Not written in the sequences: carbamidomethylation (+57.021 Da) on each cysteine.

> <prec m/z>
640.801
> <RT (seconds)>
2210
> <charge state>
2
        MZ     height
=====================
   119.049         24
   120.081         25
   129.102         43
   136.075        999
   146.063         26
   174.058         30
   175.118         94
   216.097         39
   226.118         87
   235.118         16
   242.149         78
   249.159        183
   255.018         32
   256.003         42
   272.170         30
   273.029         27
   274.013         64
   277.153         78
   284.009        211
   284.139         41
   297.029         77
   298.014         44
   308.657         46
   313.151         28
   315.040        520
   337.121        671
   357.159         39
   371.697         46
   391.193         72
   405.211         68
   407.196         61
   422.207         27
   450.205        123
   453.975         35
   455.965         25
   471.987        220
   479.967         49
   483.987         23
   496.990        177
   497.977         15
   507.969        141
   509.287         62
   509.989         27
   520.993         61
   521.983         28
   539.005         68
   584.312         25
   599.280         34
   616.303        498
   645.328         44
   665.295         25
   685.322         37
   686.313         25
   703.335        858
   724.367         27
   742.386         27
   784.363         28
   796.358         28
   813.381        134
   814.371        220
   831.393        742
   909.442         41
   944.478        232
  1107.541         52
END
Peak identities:
- 136.075: immonium Y
- 146.063: a(1)
- 174.058: b(1)
- 175.118: y(1)
- 216.097: int. QS
- 226.118: int. PQ
- 242.149: int. LQ
- 249.159: int. YL-CO
- 277.153: int. YL
- 308.657: y(5)++
- 313.151: int. QSP
- 337.121: b(2)
- 391.193: y(3)
- 405.211: int. YLQ
- 407.196: y(7)-H2O++
- 422.207: a(3)
- 450.205: b(3)
- 599.280: y(5)-NH3
- 616.303: y(5)
- 665.295: b(5)
- 685.322: y(6)-H2O
- 686.313: y(6)-NH3
- 703.335: y(6)
- 813.381: y(7)-H2O
- 814.371: y(7)-NH3
- 831.393: y(7)
- 944.478: y(8)
- 1107.541: y(9)
Putative peptide: (+42.01)-MYLQSPQSER
Estimated probability: 99%
Calculated monoisotopic mass: 1279.5867 Da
Explained intensity: 70%
Bonds covered: 7 of 9
Protein match: Serine/threonine-protein kinase PAK 6 (PAK6, Q9NQU5)
Location: 128-137
Precursor neutral mass: 1279.587 Da

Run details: The sample comes from Homo sapiens. Acquired with HCD fragmentation.